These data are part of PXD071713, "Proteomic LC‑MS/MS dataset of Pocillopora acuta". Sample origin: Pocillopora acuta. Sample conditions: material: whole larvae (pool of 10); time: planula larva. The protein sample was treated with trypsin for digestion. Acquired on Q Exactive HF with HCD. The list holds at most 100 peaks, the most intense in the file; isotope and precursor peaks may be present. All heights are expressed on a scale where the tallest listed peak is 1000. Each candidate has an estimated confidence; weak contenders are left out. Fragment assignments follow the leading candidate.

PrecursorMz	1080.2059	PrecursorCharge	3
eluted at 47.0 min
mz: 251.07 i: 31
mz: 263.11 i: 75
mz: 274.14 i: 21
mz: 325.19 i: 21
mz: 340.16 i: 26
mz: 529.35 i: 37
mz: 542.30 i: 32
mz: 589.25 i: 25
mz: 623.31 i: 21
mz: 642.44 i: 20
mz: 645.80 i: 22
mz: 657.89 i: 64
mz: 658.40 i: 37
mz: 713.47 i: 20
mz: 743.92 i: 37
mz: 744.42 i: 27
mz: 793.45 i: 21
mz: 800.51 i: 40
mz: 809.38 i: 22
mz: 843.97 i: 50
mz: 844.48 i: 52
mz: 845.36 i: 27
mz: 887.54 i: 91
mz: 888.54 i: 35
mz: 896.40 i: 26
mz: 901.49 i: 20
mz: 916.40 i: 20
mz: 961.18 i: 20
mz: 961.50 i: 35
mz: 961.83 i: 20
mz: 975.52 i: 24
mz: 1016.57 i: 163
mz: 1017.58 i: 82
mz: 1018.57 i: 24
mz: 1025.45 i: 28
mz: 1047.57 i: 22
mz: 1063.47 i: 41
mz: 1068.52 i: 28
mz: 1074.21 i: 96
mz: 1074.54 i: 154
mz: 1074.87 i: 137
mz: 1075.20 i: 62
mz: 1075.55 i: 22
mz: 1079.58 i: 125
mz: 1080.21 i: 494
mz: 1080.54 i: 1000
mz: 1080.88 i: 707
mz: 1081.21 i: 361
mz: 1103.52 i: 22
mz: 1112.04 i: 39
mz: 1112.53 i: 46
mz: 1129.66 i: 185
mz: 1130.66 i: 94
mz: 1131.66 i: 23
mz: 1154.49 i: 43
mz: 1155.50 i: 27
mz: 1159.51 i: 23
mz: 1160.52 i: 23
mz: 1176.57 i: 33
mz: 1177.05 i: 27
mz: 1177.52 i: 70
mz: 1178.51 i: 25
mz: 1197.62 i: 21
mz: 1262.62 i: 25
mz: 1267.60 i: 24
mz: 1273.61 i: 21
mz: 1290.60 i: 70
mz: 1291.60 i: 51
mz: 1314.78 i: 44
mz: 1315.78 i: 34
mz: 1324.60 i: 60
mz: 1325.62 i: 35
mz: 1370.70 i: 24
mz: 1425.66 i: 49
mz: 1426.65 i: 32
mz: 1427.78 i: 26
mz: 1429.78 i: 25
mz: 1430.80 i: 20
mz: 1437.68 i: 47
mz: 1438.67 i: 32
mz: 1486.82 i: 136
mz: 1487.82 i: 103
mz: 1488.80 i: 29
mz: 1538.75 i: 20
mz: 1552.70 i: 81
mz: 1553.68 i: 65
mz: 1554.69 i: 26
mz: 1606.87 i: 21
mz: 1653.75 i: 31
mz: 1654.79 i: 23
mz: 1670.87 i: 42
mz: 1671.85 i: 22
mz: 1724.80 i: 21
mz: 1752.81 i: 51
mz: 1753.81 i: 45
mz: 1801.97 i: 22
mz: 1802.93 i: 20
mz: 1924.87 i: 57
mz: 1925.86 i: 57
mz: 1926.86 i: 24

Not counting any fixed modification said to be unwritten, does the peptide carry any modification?
No modification to report.

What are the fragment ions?
529.35 → y5+
642.44 → y6+
713.47 → y7+
800.51 → y8+
887.54 → y9+
1016.57 → y10+
1129.66 → y11+
1314.78 → y13+
657.89 → y13++
1429.78 → y14+
1486.82 → y15+
743.92 → y15++
793.45 → y16++
843.97 → y17++
1801.97 → y18+
901.49 → y18++
1197.62 → y23++
845.36 → b7+
916.40 → b8+
1063.47 → b9+
1177.52 → b10+
589.25 → b10++
1290.60 → b11+
645.80 → b11++
1437.68 → b12+
1552.70 → b13+
1653.75 → b14+
1752.81 → b15+
1924.87 → b17+
1112.04 → b20++
1176.57 → b21++
1159.51 → b10-H2O+
896.40 → b16-H2O++
1103.52 → b20-NH3++
1074.21 → precursor-H2O+++
1080.21 → precursor+++
263.11 → internal FD
658.40 → y13++ isotope
744.42 → y15++ isotope
844.48 → y17++ isotope
888.54 → y9+ isotope
1017.58 → y10+ isotope
1018.57 → y10+ 2nd isotope
1074.54 → precursor-H2O+++ isotope
1074.87 → precursor-H2O+++ 2nd isotope
1075.20 → precursor-H2O+++ 3rd isotope
1080.54 → precursor+++ isotope
1080.88 → precursor+++ 2nd isotope
1081.21 → precursor+++ 3rd isotope
1130.66 → y11+ isotope
1131.66 → y11+ 2nd isotope
1160.52 → b10-H2O+ isotope
1291.60 → b11+ isotope
1315.78 → y13+ isotope
1430.80 → y14+ isotope
1438.67 → b12+ isotope
1487.82 → y15+ isotope
1753.81 → b15+ isotope

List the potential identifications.
EIDESRDAFNLFDTVGDGKIESSAIGLALR
Reliability: very likely
Close rivals: -

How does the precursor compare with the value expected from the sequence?
Calc. m/z 1080.2124, error -6.0 ppm.